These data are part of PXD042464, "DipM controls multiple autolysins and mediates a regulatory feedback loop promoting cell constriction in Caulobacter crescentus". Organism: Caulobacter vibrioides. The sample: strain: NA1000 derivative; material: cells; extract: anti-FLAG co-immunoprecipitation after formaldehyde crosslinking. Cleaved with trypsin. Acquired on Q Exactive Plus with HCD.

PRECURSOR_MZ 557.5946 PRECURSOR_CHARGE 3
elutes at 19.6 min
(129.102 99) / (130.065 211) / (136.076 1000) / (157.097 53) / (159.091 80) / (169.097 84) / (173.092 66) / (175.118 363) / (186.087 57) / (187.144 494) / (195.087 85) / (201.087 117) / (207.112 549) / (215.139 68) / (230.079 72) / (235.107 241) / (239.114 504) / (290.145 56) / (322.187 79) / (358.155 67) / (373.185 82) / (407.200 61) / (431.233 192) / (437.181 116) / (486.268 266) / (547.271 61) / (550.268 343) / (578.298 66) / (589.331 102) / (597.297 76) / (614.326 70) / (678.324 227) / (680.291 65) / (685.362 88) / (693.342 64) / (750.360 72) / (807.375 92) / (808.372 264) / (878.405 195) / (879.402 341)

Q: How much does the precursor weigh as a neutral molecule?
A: That works out to 1669.762 Da: (m/z − 1.00728) × 3.

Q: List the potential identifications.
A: THPAWTGGNAQLM[Oxidation]DR
P(correct): 99%

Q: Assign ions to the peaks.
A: {"y1": 175.118, "y2": 290.145, "y3": 437.181, "y4": 550.268, "y5": 678.324, "b2": 239.114, "b4": 407.200, "b8": 808.372, "y3-CH4SO": 373.185, "y4-CH4SO": 486.268, "y5-CH4SO": 614.326, "y6-CH4SO": 685.362, "imm W": 159.091}

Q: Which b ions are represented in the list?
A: b2, b4 and b8.

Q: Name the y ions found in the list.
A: y1, y2, y3, y4 and y5.

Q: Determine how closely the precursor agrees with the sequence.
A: Calculation gives m/z 557.5950, hence an error of -0.7 ppm.

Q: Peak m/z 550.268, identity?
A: The ion y4 gives the peak at m/z 550.268; it corresponds to the last 4 residues (LMDR), charge 1+.